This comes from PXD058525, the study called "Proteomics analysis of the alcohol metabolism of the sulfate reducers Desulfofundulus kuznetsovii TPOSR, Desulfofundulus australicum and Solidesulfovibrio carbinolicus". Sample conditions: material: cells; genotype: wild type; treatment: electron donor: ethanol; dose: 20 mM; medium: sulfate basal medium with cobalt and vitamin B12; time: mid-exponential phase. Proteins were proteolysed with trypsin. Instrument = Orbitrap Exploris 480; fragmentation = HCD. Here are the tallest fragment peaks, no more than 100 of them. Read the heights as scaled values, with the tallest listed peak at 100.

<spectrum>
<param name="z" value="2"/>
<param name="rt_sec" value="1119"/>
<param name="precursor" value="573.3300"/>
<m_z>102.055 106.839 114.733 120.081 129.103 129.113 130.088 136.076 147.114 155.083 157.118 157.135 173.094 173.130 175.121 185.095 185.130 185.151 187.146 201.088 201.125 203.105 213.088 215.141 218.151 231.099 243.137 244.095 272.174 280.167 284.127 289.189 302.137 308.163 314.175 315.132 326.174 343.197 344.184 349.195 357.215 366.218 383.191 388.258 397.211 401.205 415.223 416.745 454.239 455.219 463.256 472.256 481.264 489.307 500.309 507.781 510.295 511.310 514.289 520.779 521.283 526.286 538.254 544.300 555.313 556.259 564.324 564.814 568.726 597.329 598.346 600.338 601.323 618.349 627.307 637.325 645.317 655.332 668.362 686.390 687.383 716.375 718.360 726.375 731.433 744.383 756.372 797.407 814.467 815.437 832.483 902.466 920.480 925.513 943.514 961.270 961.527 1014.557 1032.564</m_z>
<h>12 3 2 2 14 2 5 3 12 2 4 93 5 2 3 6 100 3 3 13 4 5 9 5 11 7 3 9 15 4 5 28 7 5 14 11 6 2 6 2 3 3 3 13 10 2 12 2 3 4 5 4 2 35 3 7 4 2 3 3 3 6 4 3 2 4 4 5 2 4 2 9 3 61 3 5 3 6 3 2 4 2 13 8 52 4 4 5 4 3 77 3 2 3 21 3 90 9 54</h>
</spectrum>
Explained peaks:
| m/z | ion |
|---|---|
| 185.130 | b(2) |
| 157.135 | a(2) |
| 961.527 | y(9) |
| 832.483 | y(8) |
| 618.349 | y(6) |
| 1032.564 | y(10) |
| 731.433 | y(7) |
| 489.307 | y(5) |
| 289.189 | y(3) |
| 943.514 | y(9)-18 |
| 314.175 | b(3) |
| 129.103 | y(1)-18 |
| 201.088 | int. AE |
| 388.258 | y(4) |
| 102.055 | immonium E |
| 415.223 | b(4) |
| 147.114 | y(1) |
| 218.151 | y(2) |
| 397.211 | b(4)-18 |
| 1014.557 | y(10)-18 |
| 213.088 | int. ET-18 |
| 600.338 | y(6)-18 |
| 302.137 | int. AET |
| 507.781 | y(10)-18^2+ |
| 231.099 | int. ET |
| 326.174 | int. ETL-18 |
| 344.184 | int. ETL |
| 564.814 | p-17^2+ |
| 130.088 | y(1)-17 |
| 173.094 | int. AE-28 |
| 215.141 | int. TL |
| 284.127 | int. AET-18 |
| 203.105 | int. ET-28 |
| 564.324 | p-18^2+ |
| 814.467 | y(8)-18 |
| 510.295 | b(5)-18 |
| 201.125 | y(2)-17 |
| 187.146 | int. TL-28 |
| 243.137 | int. LE |
| 366.218 | y(7)^2+ |
| 357.215 | y(7)-18^2+ |
| 601.323 | y(6)-17 |
| 343.197 | int. TVAA |
| 401.205 | int. ETVA |
| 416.745 | y(8)^2+ |
| 481.264 | y(9)^2+ |
Match: LAETLETVAAK
Estimated probability: 0.99
Other contenders: -
Modifications: none | Elemental formula: C50H88N12O18 | Error: +10.0 ppm | Matched intensity: 80% | Bonds covered: 10 of 10 | Source protein: Response regulator (C3Y92_13120, A0A4P6HM63)